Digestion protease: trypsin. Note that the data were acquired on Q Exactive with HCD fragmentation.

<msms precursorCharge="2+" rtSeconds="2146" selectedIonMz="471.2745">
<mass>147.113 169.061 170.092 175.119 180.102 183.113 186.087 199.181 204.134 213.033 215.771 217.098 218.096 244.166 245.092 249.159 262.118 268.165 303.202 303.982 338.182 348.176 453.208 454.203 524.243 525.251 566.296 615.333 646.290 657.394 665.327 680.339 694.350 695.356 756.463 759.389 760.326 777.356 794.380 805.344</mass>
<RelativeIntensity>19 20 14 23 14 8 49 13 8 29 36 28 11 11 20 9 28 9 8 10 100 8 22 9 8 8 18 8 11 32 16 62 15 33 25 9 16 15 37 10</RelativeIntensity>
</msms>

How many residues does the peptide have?
Its length is 10 residues.

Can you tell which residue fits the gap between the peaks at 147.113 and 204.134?
The match is glycine (G): gap 57.021, residue mass 57.021.

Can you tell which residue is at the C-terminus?
Lysine (K).

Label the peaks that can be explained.
y1	147.113
y2	204.134
y3	303.202
y7	657.394
y8	756.463
b2	186.087
b2-NH3	169.061

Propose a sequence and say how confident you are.
GQVSVPAVGK, almost certain

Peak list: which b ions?
b2.